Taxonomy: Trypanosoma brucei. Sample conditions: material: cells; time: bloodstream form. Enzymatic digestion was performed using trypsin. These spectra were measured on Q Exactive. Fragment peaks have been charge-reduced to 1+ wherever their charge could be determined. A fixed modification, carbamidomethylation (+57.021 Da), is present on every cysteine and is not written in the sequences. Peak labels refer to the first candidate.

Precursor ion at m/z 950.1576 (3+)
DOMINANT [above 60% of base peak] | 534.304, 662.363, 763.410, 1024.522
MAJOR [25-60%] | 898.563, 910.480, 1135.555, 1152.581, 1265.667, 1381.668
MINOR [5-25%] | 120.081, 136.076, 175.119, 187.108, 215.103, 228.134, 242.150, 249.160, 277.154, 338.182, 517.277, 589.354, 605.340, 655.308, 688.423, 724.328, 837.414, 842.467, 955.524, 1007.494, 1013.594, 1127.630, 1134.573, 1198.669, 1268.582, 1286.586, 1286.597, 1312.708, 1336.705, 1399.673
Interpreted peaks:
y1: 175.119
y2: 338.182
y4: 534.304
y5: 605.340
y6: 662.363
y7: 763.410
y8: 910.480
y9: 1024.522
y10: 1152.581
y11: 1265.667
y12: 1336.705
b2: 277.154
b6: 655.308
b13: 1286.586
b14: 1399.673
y4-NH3: 517.277
y9-NH3: 1007.494
y10-H2O: 1134.573
y10-NH3: 1135.555
b7-H2O: 724.328
b8-H2O: 837.414
b13-H2O: 1268.582
b14-H2O: 1381.668
a2: 249.160
int. LQ: 242.150
F immonium: 120.081
Y immonium: 136.076
Best candidate: LYGSYASITGGDTLLALQNFTGAPVYR (99%)
Chemical formula: C130H198N32O40; Theoretical neutral mass: 2847.4443 Da; Explained intensity: 81%; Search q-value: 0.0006; Order not shown by the fragments: L1-Y2, G3-A6, S7-T13, P24-V25